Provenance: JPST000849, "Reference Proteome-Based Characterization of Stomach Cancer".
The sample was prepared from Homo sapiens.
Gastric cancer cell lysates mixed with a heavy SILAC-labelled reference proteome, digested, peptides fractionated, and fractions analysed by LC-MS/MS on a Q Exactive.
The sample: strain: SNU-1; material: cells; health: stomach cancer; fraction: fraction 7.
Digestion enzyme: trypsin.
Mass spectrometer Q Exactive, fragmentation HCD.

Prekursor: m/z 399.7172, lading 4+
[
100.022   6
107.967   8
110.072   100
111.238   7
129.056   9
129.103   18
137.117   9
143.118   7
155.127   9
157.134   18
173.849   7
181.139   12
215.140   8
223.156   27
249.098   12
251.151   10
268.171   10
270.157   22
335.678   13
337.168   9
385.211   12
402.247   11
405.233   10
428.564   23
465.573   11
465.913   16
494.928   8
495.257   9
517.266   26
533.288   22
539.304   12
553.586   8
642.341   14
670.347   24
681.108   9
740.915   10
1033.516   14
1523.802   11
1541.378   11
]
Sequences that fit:
1. LAQHITYVHQHSR(+6.02) (0.99)
Calculated mass: 1594.8424 Da
Error: -1.7 ppm
Intensity explained: 60%
Backbone bonds with an ion: 9 of 12
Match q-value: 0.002
Stretches of unproven order: A2-Q3, H4-I5, T6-Y7
Fragment ions: 110.072 [immonium H], 223.156 [int. HI-CO], 517.266 [y8(2+)], 670.347 [y5], 428.564 [y10(3+)], 533.288 [y4], 157.134 [a2], 642.341 [y10(2+)], 1033.516 [y8], 335.678 [y5(2+)], 385.211 [y6(2+)], 181.139 [y1], 405.233 [y3], 251.151 [int. HI], 268.171 [y2], 215.140 [int. IT], 494.928 [y12(3+)]